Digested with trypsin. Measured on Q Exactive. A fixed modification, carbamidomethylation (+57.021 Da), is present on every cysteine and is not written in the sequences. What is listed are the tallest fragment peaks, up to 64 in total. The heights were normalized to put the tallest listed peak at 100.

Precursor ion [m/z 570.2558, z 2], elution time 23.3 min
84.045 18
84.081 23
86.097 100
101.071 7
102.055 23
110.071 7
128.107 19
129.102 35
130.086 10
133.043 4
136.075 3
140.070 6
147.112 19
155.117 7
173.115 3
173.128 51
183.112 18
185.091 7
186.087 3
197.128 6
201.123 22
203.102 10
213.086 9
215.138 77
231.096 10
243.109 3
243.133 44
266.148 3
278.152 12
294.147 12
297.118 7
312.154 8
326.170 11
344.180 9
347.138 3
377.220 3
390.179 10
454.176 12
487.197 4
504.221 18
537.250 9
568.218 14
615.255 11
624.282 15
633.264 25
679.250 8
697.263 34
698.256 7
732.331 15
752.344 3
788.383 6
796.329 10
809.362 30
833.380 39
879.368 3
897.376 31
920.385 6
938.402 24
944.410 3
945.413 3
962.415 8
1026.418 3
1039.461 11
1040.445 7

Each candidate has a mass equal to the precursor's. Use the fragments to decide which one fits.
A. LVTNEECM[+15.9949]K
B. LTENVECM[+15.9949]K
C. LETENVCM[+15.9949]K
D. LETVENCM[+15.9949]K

It's D: LETVENCM[+15.9949]K.

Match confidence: 99%
Peak annotations: 84.05 [Imm-E-18], 84.08 [Imm-K-17], 86.10 [Imm-L/I], 102.06 [Imm-E], 129.10 [y1-18], 130.09 [y1-17], 133.04 [Imm-C(cam)], 147.11 [y1], 173.13 [int. TV-28], 183.11 [int. TV-18], 201.12 [int. TV], 203.10 [int. ET-28], 213.09 [int. ET-18], 215.14 [a2], 231.10 [int. ET], 243.13 [b2], 294.15 [y2], 326.17 [b3-18], 344.18 [b3], 390.18 [y3-64], 454.18 [y3], 504.22 [y4-64], 568.22 [y4], 633.26 [y5-64], 679.25 [y5-18], 697.26 [y5], 732.33 [y6-64], 796.33 [y6], 833.38 [y7-64], 879.37 [y7-18], 897.38 [y7], 962.42 [y8-64], 1026.42 [y8]